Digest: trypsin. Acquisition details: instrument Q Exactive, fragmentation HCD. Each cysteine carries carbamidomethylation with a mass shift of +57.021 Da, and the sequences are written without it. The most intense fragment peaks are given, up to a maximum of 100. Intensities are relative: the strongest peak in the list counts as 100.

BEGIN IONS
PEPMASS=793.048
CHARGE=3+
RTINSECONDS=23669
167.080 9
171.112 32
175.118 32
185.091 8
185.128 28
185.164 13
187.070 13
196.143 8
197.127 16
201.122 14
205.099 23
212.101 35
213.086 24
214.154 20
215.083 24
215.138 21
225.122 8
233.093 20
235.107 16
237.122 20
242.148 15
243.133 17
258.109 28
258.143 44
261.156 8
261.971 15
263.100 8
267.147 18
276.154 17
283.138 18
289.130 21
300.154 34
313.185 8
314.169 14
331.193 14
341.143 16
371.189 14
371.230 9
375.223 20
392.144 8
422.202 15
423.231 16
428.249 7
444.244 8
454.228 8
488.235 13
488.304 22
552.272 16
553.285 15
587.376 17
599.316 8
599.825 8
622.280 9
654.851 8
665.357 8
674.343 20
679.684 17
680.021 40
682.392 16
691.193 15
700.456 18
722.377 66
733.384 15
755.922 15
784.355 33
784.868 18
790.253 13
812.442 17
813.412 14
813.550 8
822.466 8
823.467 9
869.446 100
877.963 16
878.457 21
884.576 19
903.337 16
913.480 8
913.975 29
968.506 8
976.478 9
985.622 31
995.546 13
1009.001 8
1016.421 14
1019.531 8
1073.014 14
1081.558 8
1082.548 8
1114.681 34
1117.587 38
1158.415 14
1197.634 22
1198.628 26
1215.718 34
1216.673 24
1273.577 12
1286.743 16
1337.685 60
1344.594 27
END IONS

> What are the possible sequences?
MTENYLCKPSANVFGIEFTR
ID confidence: very high
Other possibilities: n/a

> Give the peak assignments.
mz,ion
869.446,y7
722.377,y6
1337.685,y12
175.118,y1
215.083,b2-H2O
205.099,a2
233.093,b2
552.272,y4
423.231,y3
733.384,y13 2+
1073.014,y18 2+
813.412,y14 2+
665.357,y5
1082.548,y9
313.185,int KPS
968.506,y8
Further peaks fit a co-eluting peptide: IGEATETALLVLVEK, 2+, precursor 793.46. Ions: b2 171.112, y2 276.154, b3 300.154, b4 371.189, y3 375.223, y4 488.304, y5 587.376, y6 700.456, y8 884.576, y9 985.622, y12 1286.743